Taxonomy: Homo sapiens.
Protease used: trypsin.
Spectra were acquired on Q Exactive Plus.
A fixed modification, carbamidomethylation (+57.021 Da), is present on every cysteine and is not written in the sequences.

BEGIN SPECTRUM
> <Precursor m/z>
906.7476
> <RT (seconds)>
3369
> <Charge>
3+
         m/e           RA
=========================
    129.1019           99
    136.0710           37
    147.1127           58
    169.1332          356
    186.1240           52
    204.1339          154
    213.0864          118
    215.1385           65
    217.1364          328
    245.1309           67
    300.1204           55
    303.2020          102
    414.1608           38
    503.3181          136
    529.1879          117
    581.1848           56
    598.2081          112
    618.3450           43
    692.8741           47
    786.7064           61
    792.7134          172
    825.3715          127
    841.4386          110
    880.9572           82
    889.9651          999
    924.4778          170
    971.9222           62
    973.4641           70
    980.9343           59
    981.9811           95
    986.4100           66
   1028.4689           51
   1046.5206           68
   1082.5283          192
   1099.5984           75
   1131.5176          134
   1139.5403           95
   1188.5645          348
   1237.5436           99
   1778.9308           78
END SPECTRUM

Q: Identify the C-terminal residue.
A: Lysine, symbol K.

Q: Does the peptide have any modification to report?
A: Yes. The peptide carries the following: phosphorylation on S8.

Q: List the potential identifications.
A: IMPDSNDS[+79.9663]PPAEREPGEVVDSLVGK (near certain, 99%)

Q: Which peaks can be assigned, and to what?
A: 129.1019 [y1-H2O], 147.1127 [y1], 186.1240 [y2-H2O], 204.1339 [y2], 213.0864 [int(PD)], 217.1364 [a2], 245.1309 [b2], 300.1204 [int(PDS)], 303.2020 [y3], 414.1608 [int(PDSN)], 503.3181 [y5], 529.1879 [int(PDSND)], 618.3450 [y6], 692.8741 [y13++], 825.3715 [y23+++], 841.4386 [y16++], 880.9572 [y17-H2O++], 889.9651 [y17++], 924.4778 [y18-H3PO4++], 973.4641 [y18++], 1082.5283 [y21-H3PO4++], 1099.5984 [y11], 1131.5176 [y21++], 1188.5645 [y23-H3PO4++], 1778.9308 [y17]